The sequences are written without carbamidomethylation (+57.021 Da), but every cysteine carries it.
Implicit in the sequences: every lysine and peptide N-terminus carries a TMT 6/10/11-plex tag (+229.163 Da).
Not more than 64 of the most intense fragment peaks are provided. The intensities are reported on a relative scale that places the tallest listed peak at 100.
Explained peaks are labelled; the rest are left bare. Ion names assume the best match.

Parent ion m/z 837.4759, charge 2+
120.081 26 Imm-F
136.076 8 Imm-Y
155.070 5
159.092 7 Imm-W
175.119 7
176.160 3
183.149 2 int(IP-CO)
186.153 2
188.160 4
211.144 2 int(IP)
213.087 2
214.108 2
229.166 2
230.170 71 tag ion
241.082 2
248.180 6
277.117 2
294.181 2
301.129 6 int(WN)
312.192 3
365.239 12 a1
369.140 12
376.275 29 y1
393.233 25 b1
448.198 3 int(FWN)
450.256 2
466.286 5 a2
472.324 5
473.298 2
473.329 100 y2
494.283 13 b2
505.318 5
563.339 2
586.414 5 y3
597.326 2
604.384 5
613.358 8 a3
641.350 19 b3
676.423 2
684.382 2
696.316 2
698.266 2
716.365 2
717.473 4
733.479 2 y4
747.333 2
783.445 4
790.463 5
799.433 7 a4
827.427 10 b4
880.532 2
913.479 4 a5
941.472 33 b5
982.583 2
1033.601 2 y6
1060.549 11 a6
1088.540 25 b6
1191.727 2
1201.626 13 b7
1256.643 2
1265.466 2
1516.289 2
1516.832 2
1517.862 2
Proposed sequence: YTFWNFIPK (99%)
Chemical formula: C79[13C]8H122N14[15N]2O17
Calculated mass: 1672.9383 Da
Mass error: -0.6 ppm
Share of listed intensity explained: 79%
Bonds covered: 8 of 8
Protein: Phospholipid-transporting ATPase IH (ATP11A, P98196)
Location: 55-63
Residues whose order the peaks leave open: none

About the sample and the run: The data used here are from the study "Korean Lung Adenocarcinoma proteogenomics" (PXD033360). Source species: Homo sapiens. Experimental condition: material: lung tissue; clinical group: never-smoker lung adenocarcinoma without EGFR or ALK alteration; extract: tryptic peptides, high-pH reversed-phase fraction, global proteome; fraction: 9. Proteins were digested with trypsin. Tandem mass spectra were obtained on Q Exactive by means of HCD fragmentation.